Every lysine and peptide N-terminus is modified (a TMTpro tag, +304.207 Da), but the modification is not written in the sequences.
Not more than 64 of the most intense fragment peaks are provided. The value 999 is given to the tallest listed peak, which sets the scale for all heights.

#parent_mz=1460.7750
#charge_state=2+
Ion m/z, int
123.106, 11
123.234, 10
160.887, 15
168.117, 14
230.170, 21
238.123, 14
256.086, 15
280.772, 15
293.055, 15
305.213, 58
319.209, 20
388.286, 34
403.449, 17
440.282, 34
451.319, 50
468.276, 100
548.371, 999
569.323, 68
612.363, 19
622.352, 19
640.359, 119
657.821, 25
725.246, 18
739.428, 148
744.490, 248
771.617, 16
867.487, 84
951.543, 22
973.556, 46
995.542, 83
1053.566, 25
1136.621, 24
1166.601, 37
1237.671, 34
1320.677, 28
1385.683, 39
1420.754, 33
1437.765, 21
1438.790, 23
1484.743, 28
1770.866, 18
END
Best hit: YTAVQQGNM[Oxidation]AVTVTYGGDPVPK 99%
Modified residues: oxidation on M9 | Formula: C117[13C]14H208N28[15N]4O40S | Error: +2.0 ppm | Bonds covered: 13 of 21 | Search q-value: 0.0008 | Source protein: Filamin-C (Flnc, Q8VHX6) | Residues: 933-954 | Taxon: Mus musculus | Measured neutral mass: 2919.535 Da | Order taken from the database: G7-N8, M9-V13, G16-D18, P19-V20
Labelled peaks: 451.319 = y1+; 548.371 = y2+; 744.490 = y4+; 973.556 = y7+; 1136.621 = y8+; 1237.671 = y9+; 468.276 = b1+; 569.323 = b2+; 640.359 = b3+; 739.428 = b4+; 867.487 = b5+; 995.542 = b6+; 1166.601 = b8+; 1420.754 = y11-NH3+; 622.352 = b3-H2O+; 1320.677 = b10-CH4SO+; 440.282 = a1+; 612.363 = a3+; 305.213 = whole tag

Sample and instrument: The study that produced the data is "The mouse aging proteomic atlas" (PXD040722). Taxonomy: Mus musculus. Experimental condition: strain: C57BL/6J; genotype: wild type; mixed in run: ages 6, 15, 24 and 30 months. Protease: trypsin. Spectrometer: Orbitrap Fusion Lumos.